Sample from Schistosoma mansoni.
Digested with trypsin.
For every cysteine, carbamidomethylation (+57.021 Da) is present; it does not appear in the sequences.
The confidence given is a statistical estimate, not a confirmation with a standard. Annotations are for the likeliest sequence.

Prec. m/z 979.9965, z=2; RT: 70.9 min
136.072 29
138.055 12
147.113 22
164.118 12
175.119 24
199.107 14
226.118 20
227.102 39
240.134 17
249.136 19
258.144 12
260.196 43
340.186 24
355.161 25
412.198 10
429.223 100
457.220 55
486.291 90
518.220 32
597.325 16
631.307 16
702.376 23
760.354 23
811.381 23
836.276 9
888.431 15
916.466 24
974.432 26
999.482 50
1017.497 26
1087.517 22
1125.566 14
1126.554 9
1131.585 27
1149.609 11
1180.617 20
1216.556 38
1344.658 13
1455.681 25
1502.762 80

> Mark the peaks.
m/z 147.113: y1
m/z 260.196: y2
m/z 486.291: y4
m/z 1502.762: y12
m/z 457.220: b4
m/z 811.381: b7
m/z 974.432: b8
m/z 1087.517: b9
m/z 1216.556: b10
m/z 1344.658: b11
m/z 597.325: y5-H2O
m/z 1131.585: y9-NH3
m/z 1455.681: b12-H2O
m/z 429.223: a4
m/z 199.107: int(EP-CO)
m/z 226.118: int(PQ)
m/z 227.102: int(EP)
m/z 240.134: int(EK-H2O)
m/z 258.144: int(EK)
m/z 340.186: int(PEL)
m/z 355.161: int(PQE)
m/z 518.220: int(PQEY)
m/z 631.307: int(PQEYI)
m/z 760.354: int(PQEYIE)

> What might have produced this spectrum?
VGYHPQEYIEKEPELK
Probability correct: 0.99
Also possible: -

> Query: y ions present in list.
y1, y2, y4 and y12.